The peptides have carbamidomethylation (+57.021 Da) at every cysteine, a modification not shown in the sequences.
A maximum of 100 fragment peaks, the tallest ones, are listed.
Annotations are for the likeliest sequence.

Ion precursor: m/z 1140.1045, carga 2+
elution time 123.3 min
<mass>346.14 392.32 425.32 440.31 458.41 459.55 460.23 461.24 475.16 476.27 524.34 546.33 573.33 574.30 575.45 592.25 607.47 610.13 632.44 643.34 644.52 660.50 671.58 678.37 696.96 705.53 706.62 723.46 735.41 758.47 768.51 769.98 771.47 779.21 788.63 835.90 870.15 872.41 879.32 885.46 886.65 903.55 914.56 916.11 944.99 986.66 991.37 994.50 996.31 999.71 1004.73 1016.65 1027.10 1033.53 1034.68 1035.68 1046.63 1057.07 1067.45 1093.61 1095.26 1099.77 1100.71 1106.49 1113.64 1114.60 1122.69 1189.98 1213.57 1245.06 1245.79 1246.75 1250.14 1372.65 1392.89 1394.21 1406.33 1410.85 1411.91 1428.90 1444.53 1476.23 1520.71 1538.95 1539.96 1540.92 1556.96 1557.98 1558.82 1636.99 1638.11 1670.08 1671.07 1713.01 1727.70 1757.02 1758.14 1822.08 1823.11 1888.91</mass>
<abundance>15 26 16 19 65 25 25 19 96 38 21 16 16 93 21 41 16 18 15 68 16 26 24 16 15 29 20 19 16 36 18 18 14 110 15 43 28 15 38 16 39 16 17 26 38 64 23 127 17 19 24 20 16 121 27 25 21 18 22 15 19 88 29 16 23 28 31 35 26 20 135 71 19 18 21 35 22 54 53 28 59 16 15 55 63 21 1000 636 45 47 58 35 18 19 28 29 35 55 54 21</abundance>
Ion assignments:
  458.41 y4
  643.34 y6
  758.47 y7
  886.65 y8
  1033.53 y9
  1245.79 y11
  1556.96 y14
  779.21 y14^2
  1670.08 y15
  1757.02 y16
  879.32 y16^2
  994.50 y18^2
  392.32 b3
  1246.75 b11
  1636.99 b14
  1822.08 b16
  1114.60 y10-H2O
  1538.95 y14-H2O
  1539.96 y14-NH3
  592.25 b5-H2O
  705.53 b6-H2O
  459.55 y4 iso1
  644.52 y6 iso1
  1540.92 y14-NH3 iso1
  1557.98 y14 iso1
  1638.11 b14 iso1
  1671.07 y15 iso1
  1758.14 y16 iso1
  1823.11 b16 iso1
Likeliest peptide: YEVMSIPTLIVFKDGQPVDK (confidence 0.99)
Modified residues: none | Molecular formula: C105H167N23O31S | Theoretical neutral mass: 2278.1919 Da | Bonds covered: 11 of 19 | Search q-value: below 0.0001 | Precursor neutral mass: 2278.194 Da

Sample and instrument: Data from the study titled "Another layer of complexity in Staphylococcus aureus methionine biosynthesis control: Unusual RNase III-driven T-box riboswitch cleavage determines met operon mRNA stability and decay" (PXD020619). Sample from Staphylococcus aureus subsp. aureus str. Newman. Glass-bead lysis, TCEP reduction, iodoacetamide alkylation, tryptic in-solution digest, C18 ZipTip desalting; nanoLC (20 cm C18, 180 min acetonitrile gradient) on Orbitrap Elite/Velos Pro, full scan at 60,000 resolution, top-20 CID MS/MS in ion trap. The digest was prepared with trypsin. Fragmentation mode: CID. The fragment scans are low resolution (about ±0.5 m/z).